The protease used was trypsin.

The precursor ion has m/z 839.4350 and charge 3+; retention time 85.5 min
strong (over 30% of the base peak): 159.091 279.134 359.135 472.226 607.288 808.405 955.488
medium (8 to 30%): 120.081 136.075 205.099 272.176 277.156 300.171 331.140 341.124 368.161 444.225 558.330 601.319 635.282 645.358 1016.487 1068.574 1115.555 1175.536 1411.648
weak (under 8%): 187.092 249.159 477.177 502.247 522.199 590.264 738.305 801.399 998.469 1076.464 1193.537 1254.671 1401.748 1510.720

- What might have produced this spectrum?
  WIMAVAESQVFSVLFYSSPNLK
Estimated probability: 0.99

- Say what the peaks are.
  558.330 (y5), 645.358 (y6), 955.488 (y8), 1068.574 (y9), 1254.671 (y11), 1401.748 (y12), 300.171 (b2), 502.247 (b4), 601.319 (b5), 801.399 (b7), 1016.487 (b9), 1115.555 (b10), 998.469 (b9-H2O), 272.176 (a2), 120.081 (Imm-F), 136.075 (Imm-Y), 159.091 (Imm-W)

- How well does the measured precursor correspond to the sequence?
  The deviation from the calculated m/z of 839.4346 is +0.4 ppm.